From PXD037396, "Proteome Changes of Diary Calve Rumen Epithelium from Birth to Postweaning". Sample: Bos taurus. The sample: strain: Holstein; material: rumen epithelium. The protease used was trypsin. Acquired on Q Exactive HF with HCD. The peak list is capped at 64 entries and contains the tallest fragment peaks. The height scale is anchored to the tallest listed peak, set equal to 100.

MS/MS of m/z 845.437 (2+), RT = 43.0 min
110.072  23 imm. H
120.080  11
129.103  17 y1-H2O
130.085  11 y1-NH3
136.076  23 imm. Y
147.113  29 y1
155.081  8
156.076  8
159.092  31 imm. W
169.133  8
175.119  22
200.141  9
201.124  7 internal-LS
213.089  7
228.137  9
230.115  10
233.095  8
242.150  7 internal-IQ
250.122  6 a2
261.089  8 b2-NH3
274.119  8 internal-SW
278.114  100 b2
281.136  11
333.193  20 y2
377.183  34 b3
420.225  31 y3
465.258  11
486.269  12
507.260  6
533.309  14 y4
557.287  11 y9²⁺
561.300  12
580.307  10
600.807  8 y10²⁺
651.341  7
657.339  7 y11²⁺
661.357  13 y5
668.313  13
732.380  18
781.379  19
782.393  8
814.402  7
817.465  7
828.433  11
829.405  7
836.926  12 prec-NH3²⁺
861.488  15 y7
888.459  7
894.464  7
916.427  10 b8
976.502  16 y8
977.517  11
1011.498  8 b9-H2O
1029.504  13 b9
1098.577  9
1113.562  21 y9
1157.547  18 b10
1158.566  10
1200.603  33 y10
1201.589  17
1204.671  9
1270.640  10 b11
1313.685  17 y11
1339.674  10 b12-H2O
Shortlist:
  YNVLSHDSIQISWK	99%
Mods: none
Chemical formula: C77H116N20O23
Intensity explained: 64%
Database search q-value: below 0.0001
Source protein: Collagen alpha-1(XIV) chain (COL14A1, E1BA17)
Organism: Bos taurus
Order not fixed by the main ion series: Y1-N2